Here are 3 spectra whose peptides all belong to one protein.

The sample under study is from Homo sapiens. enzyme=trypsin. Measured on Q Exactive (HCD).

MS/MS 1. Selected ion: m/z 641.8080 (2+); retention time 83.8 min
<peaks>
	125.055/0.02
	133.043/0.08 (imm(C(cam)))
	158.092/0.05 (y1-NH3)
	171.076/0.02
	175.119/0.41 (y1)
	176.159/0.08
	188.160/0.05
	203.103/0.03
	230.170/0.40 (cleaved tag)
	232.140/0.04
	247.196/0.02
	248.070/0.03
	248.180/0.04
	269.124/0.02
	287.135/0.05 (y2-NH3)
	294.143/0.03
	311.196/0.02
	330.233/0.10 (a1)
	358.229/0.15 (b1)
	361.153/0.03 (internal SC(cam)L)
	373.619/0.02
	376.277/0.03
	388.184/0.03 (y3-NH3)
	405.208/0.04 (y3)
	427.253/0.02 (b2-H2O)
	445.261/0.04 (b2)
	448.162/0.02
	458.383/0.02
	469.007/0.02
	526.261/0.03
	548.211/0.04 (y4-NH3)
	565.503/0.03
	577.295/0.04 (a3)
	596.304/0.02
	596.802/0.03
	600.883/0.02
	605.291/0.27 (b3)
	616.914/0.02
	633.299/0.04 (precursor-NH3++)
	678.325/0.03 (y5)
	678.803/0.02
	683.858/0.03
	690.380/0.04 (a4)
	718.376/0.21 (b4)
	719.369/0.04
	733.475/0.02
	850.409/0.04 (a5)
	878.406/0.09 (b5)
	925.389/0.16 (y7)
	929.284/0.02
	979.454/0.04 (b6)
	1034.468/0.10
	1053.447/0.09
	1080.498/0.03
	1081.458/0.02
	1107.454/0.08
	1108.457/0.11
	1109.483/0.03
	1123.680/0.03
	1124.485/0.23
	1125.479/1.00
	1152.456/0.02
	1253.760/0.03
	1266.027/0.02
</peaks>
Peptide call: (tmt)-QSC(cam)LC(cam)TER
Est. probability: 0.99

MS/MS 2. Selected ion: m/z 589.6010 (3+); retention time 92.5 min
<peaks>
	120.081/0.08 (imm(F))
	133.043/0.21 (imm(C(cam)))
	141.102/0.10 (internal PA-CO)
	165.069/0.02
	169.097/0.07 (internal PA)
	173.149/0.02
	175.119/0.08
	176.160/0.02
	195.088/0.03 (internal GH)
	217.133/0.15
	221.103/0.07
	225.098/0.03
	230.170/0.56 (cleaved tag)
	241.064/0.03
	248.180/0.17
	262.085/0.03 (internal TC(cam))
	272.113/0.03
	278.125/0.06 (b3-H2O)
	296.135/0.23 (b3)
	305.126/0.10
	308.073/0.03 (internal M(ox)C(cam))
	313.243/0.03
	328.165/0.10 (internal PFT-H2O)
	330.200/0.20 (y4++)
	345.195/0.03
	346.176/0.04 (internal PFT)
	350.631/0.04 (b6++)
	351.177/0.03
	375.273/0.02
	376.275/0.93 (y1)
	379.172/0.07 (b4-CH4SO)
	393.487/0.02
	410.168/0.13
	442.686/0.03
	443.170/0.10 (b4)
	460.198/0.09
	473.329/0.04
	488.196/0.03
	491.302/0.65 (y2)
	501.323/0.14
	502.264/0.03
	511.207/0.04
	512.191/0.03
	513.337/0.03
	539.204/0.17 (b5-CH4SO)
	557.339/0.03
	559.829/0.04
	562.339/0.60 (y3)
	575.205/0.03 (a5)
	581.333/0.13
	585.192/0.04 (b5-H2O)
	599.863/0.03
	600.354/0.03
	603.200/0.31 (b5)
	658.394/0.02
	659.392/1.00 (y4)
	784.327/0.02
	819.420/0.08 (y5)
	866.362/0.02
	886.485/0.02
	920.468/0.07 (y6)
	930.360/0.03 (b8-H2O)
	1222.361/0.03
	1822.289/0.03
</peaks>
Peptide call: TGHM(ox)C(cam)PFTC(cam)PADK(tmt)
Est. probability: 0.99

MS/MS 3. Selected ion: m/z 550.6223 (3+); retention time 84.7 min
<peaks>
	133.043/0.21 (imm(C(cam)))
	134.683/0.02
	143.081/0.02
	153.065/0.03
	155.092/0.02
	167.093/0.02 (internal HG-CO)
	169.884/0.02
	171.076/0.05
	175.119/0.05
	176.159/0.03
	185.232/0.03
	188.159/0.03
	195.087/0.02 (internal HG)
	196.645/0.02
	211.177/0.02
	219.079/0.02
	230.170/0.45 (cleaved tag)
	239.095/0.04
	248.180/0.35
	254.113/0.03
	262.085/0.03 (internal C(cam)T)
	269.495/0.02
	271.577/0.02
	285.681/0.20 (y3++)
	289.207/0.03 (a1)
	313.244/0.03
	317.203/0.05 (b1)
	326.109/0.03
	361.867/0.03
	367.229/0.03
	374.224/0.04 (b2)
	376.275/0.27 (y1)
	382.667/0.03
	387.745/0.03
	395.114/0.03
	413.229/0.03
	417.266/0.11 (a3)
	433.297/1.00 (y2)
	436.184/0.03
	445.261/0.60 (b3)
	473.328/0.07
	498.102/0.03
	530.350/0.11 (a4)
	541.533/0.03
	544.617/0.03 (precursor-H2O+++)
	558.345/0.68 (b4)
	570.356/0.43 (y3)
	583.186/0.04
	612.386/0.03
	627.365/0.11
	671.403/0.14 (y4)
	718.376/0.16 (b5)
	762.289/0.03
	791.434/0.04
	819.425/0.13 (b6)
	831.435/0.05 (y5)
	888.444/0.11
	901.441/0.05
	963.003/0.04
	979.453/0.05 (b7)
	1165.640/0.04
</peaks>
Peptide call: (tmt)-SGAIC(cam)TC(cam)THGK(tmt)
Est. probability: 0.99

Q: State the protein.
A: Mucin-5AC (MUC5AC, P98088).